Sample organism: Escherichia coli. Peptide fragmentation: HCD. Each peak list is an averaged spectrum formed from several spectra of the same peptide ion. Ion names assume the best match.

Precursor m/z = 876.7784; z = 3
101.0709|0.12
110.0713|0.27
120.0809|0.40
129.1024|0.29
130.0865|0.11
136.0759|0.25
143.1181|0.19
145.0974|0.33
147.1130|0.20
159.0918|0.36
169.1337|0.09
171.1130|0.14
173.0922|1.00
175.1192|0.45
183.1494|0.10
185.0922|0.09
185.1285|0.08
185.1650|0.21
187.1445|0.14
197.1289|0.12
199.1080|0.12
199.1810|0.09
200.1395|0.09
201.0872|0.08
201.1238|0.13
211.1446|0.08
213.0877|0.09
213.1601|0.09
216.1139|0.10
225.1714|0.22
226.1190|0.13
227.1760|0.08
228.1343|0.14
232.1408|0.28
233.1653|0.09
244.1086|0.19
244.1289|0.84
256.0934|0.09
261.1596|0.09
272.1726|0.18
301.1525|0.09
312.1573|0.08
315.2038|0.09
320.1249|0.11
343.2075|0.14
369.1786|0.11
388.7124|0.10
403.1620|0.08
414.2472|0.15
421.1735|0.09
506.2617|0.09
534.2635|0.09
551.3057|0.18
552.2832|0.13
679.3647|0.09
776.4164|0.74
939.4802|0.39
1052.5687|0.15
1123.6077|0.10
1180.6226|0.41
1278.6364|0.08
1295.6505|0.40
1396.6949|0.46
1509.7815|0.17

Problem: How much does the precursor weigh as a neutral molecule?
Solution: M = (m/z − 1.00728) × 3 = 2627.313 Da.

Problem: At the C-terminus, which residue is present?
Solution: R (arginine).

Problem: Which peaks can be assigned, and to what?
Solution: imm(Q) = 101.0709, imm(H) = 110.0713, imm(F) = 120.0809, imm(Y) = 136.0759, AV-CO internal = 143.1181, a2 = 145.0974, imm(W) = 159.0918, AV internal = 171.1130, b2 = 173.0922, y1 = 175.1192, AI internal = 185.1285, LL-CO internal = 199.1810, GW-CO internal = 216.1139, b3-H2O = 226.1190, LL internal = 227.1760, AVG internal = 228.1343, GW internal = 244.1086, b3 = 244.1289, y2 = 272.1726, FGD internal = 320.1249, y7++ = 388.7124, y4 = 414.2472, FGDT internal = 421.1735, y5 = 551.3057, y6 = 679.3647, y7 = 776.4164, y8 = 939.4802, y9 = 1052.5687, y10 = 1123.6077, y11 = 1180.6226, y12 = 1295.6505, y13 = 1396.6949, y14 = 1509.7815

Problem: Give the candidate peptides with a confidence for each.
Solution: TAAVGWFGDTLLTN[Deamidated]GAIYPQHAAPR
Match confidence: very high

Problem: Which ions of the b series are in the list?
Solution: b2 and b3.

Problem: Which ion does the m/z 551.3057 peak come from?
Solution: At m/z 551.3057 the ion is y5, which denotes the last 5 residues (HAAPR), charge 1+.

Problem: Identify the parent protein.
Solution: Multicopper oxidase CueO (cueO, P36649), residues 204 to 228.

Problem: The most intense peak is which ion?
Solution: Identity of m/z 173.0922: b2 - the first 2 residues (TA), charge 1+.